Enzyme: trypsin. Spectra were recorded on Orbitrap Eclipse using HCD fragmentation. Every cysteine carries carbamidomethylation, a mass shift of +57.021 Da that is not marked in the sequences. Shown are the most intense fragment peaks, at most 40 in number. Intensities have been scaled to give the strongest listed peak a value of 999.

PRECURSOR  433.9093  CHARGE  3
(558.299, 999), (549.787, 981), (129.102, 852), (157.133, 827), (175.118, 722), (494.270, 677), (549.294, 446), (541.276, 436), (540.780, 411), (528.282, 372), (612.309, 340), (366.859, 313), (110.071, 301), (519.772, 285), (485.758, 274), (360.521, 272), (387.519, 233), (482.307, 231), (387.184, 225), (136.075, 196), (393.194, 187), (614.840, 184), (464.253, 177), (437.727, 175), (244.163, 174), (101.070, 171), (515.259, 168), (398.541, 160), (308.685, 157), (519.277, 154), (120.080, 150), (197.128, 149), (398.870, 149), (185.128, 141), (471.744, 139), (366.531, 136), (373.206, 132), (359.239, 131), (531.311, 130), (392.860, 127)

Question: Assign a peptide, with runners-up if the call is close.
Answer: {"ALQLEEERRR": "99%"}

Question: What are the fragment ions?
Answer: imm Q = 101.07, a(2) = 157.13, y(1) = 175.12, b(2) = 185.13, y(3)++ = 244.16, y(4)++ = 308.69, y(5)++ = 373.21, y(6)++ = 437.73, y(7)-NH3++ = 485.76, y(7)++ = 494.27, y(8)-H2O++ = 549.29, y(8)-NH3++ = 549.79, y(8)++ = 558.30, y(9)++ = 614.84

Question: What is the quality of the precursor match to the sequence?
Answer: The calculated m/z equals 433.9091; accordingly, the error equals +0.4 ppm.

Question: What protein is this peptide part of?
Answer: Ezrin (Ezr, P26040), residues 372 to 381.

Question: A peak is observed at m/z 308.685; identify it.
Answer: m/z 308.685 = y(4)++; the last 4 residues (ERRR), charge 2+.